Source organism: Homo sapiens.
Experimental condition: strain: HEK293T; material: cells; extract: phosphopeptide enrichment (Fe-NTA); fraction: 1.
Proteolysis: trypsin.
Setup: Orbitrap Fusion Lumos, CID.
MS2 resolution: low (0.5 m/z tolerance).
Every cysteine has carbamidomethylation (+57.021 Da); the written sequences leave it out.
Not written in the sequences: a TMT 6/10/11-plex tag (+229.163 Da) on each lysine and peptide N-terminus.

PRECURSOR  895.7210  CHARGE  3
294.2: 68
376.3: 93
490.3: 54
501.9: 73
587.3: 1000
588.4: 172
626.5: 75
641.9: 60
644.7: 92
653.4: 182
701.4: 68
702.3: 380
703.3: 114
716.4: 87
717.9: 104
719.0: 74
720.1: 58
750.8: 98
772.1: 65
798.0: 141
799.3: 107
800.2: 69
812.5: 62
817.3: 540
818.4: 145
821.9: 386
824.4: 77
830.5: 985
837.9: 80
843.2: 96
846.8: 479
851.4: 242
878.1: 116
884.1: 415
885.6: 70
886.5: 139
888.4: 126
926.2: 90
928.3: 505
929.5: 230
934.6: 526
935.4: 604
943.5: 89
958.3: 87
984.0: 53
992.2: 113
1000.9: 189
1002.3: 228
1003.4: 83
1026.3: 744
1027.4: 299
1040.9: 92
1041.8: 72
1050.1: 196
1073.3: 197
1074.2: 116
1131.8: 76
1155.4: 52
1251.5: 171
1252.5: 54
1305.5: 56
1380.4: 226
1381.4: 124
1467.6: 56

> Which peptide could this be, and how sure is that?
NEENT(ph)EPGAESSENADDPNK [0.99]

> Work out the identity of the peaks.
y3^2 = 294.2 | y1 = 376.3 | y2 = 490.3 | y7^2 = 501.9 | y3 = 587.3 | y3 M+1 = 588.4 | b10-H3PO4^2 = 641.9 | y10-NH3^2 or y10-H2O^2 = 644.7 | y10^2 = 653.4 | y4 = 702.3 | y4 M+1 = 703.3 | b4 = 716.4 | y11^2 = 717.9 | b5-H3PO4 or y5-H2O = 799.3 | y5 = 817.3 | y5 M+1 = 818.4 | y14^2 = 830.5 | y6 = 888.4 | b6-H3PO4 = 928.3 | b15^2 = 935.4 | b16-H3PO4^2 = 943.5 | b16^2 = 992.2 | b17-H3PO4^2 = 1000.9 | y7 = 1002.3 | y7 M+1 = 1003.4 | b6 = 1026.3 | b6 M+1 = 1027.4 | b17-H2O^2 = 1040.9 | b17^2 = 1050.1 | b19^2 = 1155.4 | b9 = 1251.5 | b9 M+1 = 1252.5 | y10 = 1305.5 | b10 = 1380.4 | b10 M+1 = 1381.4 | b11 = 1467.6

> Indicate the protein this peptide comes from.
Matrin-3 (MATR3, P43243), residues 737 to 756.

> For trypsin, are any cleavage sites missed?
Zero.

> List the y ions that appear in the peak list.
y1, y2, y3, y4, y5, y6, y7, y10, y11 and y14.